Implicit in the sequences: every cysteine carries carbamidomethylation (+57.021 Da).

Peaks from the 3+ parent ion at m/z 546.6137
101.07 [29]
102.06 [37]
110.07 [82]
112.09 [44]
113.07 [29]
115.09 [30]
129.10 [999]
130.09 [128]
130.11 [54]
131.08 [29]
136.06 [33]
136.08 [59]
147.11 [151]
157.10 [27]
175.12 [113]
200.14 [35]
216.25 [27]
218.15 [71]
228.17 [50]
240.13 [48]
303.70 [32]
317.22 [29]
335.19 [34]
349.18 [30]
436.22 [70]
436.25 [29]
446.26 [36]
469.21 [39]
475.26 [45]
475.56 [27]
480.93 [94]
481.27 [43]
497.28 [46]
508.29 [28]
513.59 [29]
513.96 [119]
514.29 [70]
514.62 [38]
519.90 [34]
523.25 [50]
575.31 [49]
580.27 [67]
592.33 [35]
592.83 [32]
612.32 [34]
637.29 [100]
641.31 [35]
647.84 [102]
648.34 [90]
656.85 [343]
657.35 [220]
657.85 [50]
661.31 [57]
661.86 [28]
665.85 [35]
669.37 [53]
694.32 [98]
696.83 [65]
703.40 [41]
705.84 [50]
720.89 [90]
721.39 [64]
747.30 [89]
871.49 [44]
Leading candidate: no peptide assigned

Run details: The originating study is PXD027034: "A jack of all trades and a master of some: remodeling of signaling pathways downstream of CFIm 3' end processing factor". Sample species: Homo sapiens. Sample conditions: material: cultured cells (cell line). Spectra were acquired on Q Exactive HF. Fragment masses are of low resolution, good to about 0.5 m/z.